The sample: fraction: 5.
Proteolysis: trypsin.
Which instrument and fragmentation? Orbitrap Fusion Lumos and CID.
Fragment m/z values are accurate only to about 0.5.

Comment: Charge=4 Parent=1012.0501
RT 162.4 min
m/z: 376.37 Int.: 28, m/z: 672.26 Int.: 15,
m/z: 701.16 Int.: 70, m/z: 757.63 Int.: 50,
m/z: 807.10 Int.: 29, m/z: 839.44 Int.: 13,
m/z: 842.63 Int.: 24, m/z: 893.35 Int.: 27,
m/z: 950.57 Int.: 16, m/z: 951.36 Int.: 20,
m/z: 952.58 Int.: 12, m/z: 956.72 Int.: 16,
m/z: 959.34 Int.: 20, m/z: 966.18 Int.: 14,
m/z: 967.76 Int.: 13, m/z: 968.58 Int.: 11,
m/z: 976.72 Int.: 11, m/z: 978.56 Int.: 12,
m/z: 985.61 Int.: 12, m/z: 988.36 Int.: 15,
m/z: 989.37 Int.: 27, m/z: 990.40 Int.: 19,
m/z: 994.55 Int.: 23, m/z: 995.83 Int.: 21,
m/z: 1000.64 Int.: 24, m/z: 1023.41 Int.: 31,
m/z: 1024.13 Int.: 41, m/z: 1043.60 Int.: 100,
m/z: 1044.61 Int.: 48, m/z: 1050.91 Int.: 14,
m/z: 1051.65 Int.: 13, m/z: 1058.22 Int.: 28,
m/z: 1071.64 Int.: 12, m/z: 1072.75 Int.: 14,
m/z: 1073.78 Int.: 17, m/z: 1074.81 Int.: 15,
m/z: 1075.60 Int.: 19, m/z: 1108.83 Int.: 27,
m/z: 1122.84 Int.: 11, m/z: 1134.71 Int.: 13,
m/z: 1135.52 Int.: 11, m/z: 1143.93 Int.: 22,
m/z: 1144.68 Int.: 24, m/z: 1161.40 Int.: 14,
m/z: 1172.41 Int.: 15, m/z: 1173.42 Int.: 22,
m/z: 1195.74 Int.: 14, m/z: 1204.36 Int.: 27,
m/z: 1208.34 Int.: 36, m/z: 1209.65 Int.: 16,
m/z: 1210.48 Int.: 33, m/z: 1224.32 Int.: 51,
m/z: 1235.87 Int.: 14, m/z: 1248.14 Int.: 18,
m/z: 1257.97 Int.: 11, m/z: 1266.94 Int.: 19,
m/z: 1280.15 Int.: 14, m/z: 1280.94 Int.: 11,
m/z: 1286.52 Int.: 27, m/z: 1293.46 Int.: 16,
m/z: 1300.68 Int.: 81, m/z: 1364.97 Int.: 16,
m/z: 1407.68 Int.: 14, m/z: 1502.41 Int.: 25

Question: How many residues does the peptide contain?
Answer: The peptide has 33 residues.

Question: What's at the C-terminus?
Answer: Residue: lysine (K).

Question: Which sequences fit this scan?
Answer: [+42.0106]-M[+15.9949]DLNSASTVVLQVLTQATSQDTAVLK[+229.1629]PAEEQLK[+229.1629]
How sure: firm

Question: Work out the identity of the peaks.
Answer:
- y1, 376.37
- b6-H2O, 672.26
- y8 2+, 701.16
- y9 2+, 757.63
- y11 2+, 842.63
- y13 2+, 950.57
- b9-H2O, 959.34
- b18 2+, 966.18
- b19-H2O 2+, 1000.64
- y7, 1043.60
- y7 M+1, 1044.61
- y15 2+, 1058.22
- b20 2+, 1073.78
- y16 2+, 1108.83
- y18 2+, 1208.34
- y30 3+, 1210.48
- b24 2+, 1266.94
- b12-NH3, 1300.68
- y21 2+, 1364.97

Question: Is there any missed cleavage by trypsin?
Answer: No missed sites.

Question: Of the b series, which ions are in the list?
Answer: b18, b20 and b24.